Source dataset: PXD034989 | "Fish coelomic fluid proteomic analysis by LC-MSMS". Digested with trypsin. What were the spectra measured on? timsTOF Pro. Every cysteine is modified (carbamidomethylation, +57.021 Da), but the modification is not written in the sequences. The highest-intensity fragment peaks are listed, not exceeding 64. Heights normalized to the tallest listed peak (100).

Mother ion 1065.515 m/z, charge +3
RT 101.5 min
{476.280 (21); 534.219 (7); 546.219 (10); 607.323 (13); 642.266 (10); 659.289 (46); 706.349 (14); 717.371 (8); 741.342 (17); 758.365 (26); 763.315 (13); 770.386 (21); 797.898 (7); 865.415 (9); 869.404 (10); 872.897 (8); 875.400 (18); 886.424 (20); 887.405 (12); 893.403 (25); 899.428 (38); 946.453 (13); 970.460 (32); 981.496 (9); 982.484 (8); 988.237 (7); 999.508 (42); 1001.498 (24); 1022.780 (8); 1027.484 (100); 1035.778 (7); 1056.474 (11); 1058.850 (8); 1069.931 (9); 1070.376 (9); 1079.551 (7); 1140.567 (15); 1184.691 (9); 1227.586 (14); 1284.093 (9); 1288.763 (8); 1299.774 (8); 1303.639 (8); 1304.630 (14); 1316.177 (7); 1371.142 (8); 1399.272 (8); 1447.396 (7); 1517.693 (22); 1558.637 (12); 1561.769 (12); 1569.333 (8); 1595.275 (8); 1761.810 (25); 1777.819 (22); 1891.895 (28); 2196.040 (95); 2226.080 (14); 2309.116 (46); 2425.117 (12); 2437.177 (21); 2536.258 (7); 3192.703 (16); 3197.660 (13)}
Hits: {"DSTQNLVQLPMTTDSFLYLGAEYMSTIR": "firm, 99%"}
Modified residues: none
Chemical formula: C140H220N34O47S2
Monoisotopic mass: 3193.5312 Da
Observed mass: 3193.523 Da
Residues whose order the peaks leave open: D1-N5, P10-M11, T12-L17, S25-R28
Explained peaks:
y4: 476.280
b5: 546.219
y5: 607.323
b6-NH3: 642.266
b6: 659.289
b7-NH3: 741.342
b7: 758.365
y6: 770.386
b8-NH3: 869.404
b8: 886.424
y7: 899.428
y8: 970.460
b9-H2O: 981.496
b9-NH3: 982.484
b9: 999.508
y9: 1027.484
b10-NH3: 1079.551
y10: 1140.567
b11: 1227.586
y11: 1303.639
y23-H2O^2+: 1316.177
b16-NH3: 1761.810
b17: 1891.895
y19: 2196.040
y20: 2309.116
b22: 2425.117
y21: 2437.177
y22: 2536.258